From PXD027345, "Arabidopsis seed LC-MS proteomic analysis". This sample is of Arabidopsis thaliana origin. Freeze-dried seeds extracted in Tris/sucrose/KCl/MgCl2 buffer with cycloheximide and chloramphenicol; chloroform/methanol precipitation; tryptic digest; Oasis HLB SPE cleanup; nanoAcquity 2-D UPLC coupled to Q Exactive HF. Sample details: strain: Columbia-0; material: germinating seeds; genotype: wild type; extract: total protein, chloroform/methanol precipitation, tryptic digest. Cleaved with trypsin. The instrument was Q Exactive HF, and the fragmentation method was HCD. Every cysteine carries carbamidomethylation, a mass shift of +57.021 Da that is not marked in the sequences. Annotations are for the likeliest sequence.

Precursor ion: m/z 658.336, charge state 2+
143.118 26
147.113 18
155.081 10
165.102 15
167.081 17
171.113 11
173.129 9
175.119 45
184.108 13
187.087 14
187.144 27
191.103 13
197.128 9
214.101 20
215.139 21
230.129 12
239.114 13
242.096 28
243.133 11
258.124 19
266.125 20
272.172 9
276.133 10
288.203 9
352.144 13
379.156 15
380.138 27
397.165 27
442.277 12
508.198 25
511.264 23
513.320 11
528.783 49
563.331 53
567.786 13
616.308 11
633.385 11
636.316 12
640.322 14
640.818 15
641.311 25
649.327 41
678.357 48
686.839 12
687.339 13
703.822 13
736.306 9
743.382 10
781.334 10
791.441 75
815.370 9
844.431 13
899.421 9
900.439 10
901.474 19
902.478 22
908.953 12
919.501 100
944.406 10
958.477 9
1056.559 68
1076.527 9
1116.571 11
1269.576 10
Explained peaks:
175.119  y1 +R
288.203  y2 +L
563.331  y4 +QF
678.357  y5 +D
791.441  y6 +I
919.501  y7 +Q
1056.559  y8 +H
528.783  y8++
397.165  b3 +QMH
902.478  y7-NH3
242.096  b2-H2O
379.156  b3-H2O
380.138  b3-NH3
508.198  b4-NH3
736.306  b6-NH3
649.327  p-H2O++
266.125  internal HQ
276.133  internal QF
Matches:
1. QMHQIDQFLR (0.99)
Modifications: none | Formula: C57H90N18O16S | Monoisotopic mass: 1314.6503 Da | Observed mass: 1314.657 Da | Residues whose order the peaks leave open: Q1-M2, Q7-F8